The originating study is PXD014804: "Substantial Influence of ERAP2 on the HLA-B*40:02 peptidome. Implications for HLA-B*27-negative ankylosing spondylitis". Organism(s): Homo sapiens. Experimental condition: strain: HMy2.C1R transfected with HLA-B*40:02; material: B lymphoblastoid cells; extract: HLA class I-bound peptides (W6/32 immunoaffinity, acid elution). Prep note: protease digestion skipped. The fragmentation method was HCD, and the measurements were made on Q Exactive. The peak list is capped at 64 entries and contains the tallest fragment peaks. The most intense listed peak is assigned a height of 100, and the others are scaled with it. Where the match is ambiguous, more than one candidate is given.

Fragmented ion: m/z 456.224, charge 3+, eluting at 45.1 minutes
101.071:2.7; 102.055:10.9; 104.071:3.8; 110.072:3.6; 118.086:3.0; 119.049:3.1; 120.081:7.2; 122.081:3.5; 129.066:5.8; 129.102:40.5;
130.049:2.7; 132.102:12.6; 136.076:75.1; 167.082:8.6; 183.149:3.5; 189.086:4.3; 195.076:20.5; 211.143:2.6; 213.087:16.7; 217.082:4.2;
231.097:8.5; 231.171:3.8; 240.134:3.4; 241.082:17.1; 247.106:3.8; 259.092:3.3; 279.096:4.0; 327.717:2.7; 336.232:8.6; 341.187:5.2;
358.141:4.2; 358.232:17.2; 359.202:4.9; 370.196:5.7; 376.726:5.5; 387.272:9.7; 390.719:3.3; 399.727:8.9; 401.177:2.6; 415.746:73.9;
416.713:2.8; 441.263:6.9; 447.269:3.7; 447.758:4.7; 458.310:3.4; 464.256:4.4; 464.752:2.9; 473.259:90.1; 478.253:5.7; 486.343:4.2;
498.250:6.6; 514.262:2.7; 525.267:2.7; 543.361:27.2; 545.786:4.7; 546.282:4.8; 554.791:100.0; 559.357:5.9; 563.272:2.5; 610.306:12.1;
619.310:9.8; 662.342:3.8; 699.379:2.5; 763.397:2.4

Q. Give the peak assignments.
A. 102.055 a1 | 132.102 y1 | 136.076 immonium Y | 231.097 a2 | 231.171 y2 | 241.082 b2-H2O | 259.092 b2 | 279.096 YD internal | 358.232 y6^2 | 370.196 y9^3 | 387.272 y3 | 415.746 y7^2 | 458.310 y4 | 464.256 y8-H2O^2 | 473.259 y8^2 | 545.786 y9-H2O^2 | 546.282 y9-NH3^2 | 554.791 y9^2 | 559.357 y5 | 610.306 y10-H2O^2 | 619.310 y10^2

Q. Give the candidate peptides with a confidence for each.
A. EEYDDRTARVL (prob. 0.99)